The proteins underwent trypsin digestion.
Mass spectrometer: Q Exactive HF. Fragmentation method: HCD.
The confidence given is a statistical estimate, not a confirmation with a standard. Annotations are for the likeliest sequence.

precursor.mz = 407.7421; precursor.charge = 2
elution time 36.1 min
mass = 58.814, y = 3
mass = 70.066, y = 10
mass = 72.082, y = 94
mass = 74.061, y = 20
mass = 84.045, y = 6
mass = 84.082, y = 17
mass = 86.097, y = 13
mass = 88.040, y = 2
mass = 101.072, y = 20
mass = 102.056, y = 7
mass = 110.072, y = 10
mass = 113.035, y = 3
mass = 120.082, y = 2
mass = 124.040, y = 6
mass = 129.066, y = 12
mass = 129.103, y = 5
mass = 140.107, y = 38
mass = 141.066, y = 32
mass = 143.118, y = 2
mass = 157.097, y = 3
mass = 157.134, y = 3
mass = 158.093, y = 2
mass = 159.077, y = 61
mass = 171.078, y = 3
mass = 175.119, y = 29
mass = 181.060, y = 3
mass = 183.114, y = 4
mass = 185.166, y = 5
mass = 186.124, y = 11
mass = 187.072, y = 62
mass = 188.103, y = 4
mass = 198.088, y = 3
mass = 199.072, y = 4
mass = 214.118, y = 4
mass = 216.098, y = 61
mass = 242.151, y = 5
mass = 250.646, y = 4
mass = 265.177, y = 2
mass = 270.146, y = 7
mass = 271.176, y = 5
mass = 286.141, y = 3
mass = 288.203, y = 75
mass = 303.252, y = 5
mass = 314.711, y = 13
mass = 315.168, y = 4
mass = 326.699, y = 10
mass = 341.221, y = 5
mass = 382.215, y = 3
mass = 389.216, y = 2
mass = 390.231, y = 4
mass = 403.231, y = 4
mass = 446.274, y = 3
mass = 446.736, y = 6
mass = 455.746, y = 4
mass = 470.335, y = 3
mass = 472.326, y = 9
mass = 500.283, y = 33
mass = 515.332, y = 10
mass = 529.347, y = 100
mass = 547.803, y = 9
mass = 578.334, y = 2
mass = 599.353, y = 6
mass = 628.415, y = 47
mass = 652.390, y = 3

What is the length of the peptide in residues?
Residue count: 7.

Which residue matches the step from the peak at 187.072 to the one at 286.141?
gap=99.069; residue=valine (V); residue mass=99.068

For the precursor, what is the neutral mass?
Neutral mass = 2 × (m/z − 1.00728) = 813.470 Da.

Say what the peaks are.
y1 175.119, y2 288.203, y3 472.326, y4 529.347, y4²⁺ 265.177, y5 628.415, y5²⁺ 314.711, b2 187.072, b3 286.141, y1-NH3 158.093, y2-NH3 271.176, a2 159.077, internal-VG-CO 129.103, internal-VG 157.097, internal-GK[Propionyl] 242.151, internal-VGK[Propionyl] 341.221, immonium V 72.082, immonium E-H2O 84.045, immonium L/I 86.097, immonium E 102.056

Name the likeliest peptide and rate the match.
1. GEVGK[Propionyl]LR | 0.90

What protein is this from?
General transcription factor IIF subunit 2 (GTF2F2, P13984), residues 38 to 44.